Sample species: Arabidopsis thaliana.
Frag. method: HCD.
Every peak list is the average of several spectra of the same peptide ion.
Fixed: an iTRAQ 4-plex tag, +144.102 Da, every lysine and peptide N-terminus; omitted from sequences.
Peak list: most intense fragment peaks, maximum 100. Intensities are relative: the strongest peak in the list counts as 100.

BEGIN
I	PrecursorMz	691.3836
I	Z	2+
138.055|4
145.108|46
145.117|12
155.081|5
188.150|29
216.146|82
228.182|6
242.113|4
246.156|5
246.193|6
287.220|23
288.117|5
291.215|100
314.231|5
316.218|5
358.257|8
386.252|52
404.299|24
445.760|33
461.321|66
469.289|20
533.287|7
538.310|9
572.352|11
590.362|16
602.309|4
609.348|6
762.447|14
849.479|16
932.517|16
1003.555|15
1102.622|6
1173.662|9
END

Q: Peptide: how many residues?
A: Residue count: 11.

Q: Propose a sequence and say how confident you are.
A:
- AVAM(+15.99)SATEGLK | high, 99%

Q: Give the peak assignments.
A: [(145.11, "cleaved tag"), (188.15, "a1+"), (216.15, "b1+"), (287.22, "a2+"), (288.12, "internal TEG"), (291.22, "y1+"), (358.26, "a3+"), (386.25, "b3+"), (404.30, "y2+"), (461.32, "y3+"), (469.29, "b4-CH4SO+"), (533.29, "b4+"), (572.35, "y4-H2O+"), (590.36, "y4+"), (602.31, "b5-H2O+"), (762.45, "y6+"), (849.48, "y7+"), (932.52, "y8-CH4SO+"), (1003.56, "y9-CH4SO+"), (1102.62, "y10-CH4SO+")]

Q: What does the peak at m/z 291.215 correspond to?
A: The m/z 291.215 peak is y1+, meaning the last residue (K), charge 1+.